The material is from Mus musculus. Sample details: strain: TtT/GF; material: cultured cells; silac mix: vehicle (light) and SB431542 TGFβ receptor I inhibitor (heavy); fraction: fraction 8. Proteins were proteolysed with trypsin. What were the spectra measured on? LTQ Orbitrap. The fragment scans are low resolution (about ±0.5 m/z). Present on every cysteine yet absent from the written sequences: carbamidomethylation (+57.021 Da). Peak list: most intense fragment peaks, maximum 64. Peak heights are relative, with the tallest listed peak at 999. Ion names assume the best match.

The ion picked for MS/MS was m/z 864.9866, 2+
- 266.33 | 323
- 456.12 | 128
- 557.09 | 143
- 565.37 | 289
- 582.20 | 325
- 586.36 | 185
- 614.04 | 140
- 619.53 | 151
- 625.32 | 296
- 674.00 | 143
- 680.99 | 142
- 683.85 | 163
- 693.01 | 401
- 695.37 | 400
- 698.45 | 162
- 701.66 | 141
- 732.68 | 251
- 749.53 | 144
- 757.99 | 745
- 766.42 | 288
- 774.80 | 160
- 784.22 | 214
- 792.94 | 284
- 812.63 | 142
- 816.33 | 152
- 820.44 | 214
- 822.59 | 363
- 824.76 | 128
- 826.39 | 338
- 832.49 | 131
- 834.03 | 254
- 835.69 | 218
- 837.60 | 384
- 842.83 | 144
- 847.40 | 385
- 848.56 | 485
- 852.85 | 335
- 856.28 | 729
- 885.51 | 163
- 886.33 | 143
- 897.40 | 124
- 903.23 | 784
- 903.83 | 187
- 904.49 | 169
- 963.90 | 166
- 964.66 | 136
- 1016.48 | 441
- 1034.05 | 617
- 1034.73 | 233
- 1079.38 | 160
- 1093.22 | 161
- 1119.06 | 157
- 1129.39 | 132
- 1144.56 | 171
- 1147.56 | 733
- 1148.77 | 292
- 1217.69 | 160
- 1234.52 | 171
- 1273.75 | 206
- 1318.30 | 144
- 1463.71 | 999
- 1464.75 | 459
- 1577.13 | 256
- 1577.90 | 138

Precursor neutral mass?
It comes to 1727.959 Da, via (m/z − 1.00728) × 2.

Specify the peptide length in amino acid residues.
Residue count: 15.

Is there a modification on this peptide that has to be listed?
Yes. Modification entry: a heavy SILAC label on K15.

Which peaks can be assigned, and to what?
266.33: y2 +IK(+6)
582.20: y5 +SND
695.37: y6 +L
766.42: y7 +A
1016.48: y9 +LH
1144.56: y10 +Q
1273.75: y11 +E
757.99: y13^2 +LQ
456.12: b4
826.39: b7 +EQL
1147.56: b10 +HAL
1234.52: b11 +S
1463.71: b13 +ND
1217.69: b11-NH3
856.28: prec-H2O^2
1464.75: b13 M+1

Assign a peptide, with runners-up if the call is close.
TLLQEQLHALSNDIK(+6)
Probability: 0.99

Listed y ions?
y2, y5, y6, y7, y9, y10, y11 and y13.

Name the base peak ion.
The peak at m/z 1463.71 comes from b13, that is, the first 13 residues (TLLQEQLHALSND), charge 1+.